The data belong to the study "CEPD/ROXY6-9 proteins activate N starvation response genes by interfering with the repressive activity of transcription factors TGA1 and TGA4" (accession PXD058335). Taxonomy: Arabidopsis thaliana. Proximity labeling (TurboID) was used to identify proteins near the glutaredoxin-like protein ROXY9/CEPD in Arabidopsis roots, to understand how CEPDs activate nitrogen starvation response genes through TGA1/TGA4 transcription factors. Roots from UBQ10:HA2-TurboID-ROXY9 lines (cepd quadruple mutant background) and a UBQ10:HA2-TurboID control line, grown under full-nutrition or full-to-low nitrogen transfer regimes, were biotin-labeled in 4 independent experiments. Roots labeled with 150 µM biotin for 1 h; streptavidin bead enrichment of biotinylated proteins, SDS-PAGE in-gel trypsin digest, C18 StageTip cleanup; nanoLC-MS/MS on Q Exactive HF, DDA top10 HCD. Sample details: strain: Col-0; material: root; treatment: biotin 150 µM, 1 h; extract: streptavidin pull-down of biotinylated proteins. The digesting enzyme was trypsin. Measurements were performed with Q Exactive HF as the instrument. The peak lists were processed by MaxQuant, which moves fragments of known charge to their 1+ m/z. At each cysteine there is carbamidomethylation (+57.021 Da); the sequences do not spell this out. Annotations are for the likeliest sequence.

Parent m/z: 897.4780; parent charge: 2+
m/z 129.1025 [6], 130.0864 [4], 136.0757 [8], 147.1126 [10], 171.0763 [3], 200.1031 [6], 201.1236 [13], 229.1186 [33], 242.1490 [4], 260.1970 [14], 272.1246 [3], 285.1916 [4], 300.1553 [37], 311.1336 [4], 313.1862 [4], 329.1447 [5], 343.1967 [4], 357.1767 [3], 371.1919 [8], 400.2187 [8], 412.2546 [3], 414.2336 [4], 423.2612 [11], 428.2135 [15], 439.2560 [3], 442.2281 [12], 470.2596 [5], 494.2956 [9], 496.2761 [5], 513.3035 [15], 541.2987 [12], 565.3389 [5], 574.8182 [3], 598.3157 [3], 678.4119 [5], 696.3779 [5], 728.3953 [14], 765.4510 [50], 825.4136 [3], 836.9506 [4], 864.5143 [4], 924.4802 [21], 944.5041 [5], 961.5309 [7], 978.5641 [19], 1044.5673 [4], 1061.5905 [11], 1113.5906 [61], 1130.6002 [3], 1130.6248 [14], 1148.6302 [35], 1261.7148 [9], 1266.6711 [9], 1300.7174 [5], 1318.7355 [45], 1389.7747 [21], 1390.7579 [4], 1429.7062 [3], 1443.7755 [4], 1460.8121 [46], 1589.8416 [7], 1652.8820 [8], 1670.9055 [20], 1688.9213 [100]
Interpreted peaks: -
Rank 1: unassigned